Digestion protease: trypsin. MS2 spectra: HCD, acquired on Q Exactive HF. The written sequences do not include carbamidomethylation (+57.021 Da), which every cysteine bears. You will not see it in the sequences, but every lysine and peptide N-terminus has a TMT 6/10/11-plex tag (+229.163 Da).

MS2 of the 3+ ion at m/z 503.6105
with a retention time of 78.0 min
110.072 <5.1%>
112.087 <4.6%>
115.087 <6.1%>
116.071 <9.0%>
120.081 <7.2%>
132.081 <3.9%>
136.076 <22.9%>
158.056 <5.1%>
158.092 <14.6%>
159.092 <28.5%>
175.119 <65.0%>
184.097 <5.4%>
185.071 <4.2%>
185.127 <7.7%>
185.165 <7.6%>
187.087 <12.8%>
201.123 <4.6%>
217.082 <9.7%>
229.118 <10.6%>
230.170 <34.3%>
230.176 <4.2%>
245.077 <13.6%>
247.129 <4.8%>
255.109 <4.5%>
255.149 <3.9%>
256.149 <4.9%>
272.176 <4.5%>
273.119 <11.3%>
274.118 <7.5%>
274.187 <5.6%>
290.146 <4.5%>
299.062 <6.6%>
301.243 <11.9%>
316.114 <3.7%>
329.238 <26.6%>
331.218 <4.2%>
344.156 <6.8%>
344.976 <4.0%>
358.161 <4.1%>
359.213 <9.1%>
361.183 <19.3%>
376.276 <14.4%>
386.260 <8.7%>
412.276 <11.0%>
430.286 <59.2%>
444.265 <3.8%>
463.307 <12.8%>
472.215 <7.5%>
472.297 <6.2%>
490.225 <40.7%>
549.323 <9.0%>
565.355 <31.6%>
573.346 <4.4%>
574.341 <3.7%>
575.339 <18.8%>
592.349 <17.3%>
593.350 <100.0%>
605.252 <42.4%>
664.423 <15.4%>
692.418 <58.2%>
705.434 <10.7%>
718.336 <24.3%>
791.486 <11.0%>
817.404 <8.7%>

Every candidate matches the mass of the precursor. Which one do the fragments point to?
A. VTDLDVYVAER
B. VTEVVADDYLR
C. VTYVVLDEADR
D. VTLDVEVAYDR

C. Matched b and y ion counts: 3 for A, 3 for B, 12 for C and 4 for D.

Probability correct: 0.99
Peak assignments: 112.087: imm. R-17; 136.076: imm. Y; 158.092: y1-17; 175.119: y1; 201.123: internal LD-28; 217.082: internal DE-28; 229.118: internal LD; 230.170: intact tag; 245.077: internal DE; 273.119: y2-17; 290.146: y2; 301.243: a1; 316.114: internal DEA; 329.238: b1; 344.156: y3-17; 358.161: internal LDE; 361.183: y3; 412.276: b2-18; 430.286: b2; 472.215: y4-18; 490.225: y4; 565.355: a3; 575.339: b3-18; 593.350: b3; 605.252: y5; 664.423: a4; 692.418: b4; 718.336: y6; 791.486: b5; 817.404: y7